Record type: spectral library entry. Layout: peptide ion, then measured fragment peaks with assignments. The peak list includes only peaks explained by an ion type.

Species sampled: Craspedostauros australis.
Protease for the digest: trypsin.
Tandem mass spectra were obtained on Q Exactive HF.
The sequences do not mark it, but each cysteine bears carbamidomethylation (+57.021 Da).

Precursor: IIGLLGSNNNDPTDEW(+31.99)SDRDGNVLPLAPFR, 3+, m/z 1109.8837
[284.196,100] b3
[1409.630,77] y25 2+
[397.280,53] b4
[369.285,45] a4
[700.413,40] y6
[1466.174,35] y26 2+
[952.467,33] y16 2+
[1083.636,25] y10
[779.411,24] y14 2+ isotope
[778.910,20] y14 2+
[1551.224,19] y28 2+
[1381.147,19] y24 2+
[1401.143,18] y25-NH3 2+
[1166.543,17] y20 2+
[1337.590,15] y23 2+
[1280.602,15] y22 2+
[813.502,13] y7
[1223.559,12] y21 2+
[419.240,12] y3
[887.946,11] y15 2+
[1111.560,11] b11
[1100.013,10] y19-H2O 2+
[677.885,9] y12 2+
[1372.613,9] y24-NH3 2+
[1542.722,8] y28-NH3 2+
[1354.747,8] y12
[1457.664,8] y26-NH3 2+
[341.219,8] GLLG internal
Match confidence: 0.90